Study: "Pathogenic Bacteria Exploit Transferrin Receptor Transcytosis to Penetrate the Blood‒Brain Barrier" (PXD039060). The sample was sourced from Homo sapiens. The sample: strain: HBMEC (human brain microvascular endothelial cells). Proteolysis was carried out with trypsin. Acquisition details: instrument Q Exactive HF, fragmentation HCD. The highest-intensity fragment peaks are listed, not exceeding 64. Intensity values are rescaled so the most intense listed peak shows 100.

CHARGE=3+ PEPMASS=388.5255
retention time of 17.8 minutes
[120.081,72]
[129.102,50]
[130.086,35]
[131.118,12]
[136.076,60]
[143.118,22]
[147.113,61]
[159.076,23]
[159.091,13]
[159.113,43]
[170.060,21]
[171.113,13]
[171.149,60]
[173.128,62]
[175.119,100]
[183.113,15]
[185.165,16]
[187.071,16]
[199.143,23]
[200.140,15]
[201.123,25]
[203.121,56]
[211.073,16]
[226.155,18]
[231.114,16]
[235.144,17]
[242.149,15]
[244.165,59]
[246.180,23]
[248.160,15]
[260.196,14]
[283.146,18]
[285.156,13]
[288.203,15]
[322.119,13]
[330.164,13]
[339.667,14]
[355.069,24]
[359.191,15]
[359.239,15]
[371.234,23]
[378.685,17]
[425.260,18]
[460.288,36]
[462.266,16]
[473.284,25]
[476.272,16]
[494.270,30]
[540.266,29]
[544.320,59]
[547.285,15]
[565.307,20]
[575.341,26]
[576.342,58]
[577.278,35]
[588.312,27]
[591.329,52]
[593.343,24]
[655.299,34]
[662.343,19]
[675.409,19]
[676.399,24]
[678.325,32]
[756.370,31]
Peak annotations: y1 at 175.12, y4 at 540.27, y5 at 655.30, a2 at 235.14, F immonium at 120.08, Y immonium at 136.08
Peptide matches:
1) VYFVDHNNR | 65%
Measured neutral mass: 1162.555 Da